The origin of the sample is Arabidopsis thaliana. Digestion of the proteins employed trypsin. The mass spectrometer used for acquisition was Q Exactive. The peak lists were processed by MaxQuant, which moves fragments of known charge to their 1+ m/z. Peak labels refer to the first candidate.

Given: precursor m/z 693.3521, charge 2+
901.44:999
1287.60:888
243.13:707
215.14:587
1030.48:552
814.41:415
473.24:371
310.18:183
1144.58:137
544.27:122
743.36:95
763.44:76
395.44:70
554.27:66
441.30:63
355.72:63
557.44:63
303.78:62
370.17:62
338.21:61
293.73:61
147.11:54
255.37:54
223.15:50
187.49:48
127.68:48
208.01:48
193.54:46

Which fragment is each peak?
147.11 -> y1 +K, 310.18 -> y2 +Y, 473.24 -> y3 +Y, 544.27 -> y4 +A, 743.36 -> y6 +QA, 814.41 -> y7 +A, 901.44 -> y8 +S, 1030.48 -> y9 +E, 243.13 -> b2 +EL, 338.21 -> b3-H2O, 215.14 -> a2

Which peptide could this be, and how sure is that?
* ELLESAQAAYYK: confident, 99%

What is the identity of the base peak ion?
The peak at m/z 901.44 belongs to y8, i.e. the last 8 residues (SAQAAYYK), charge 1+.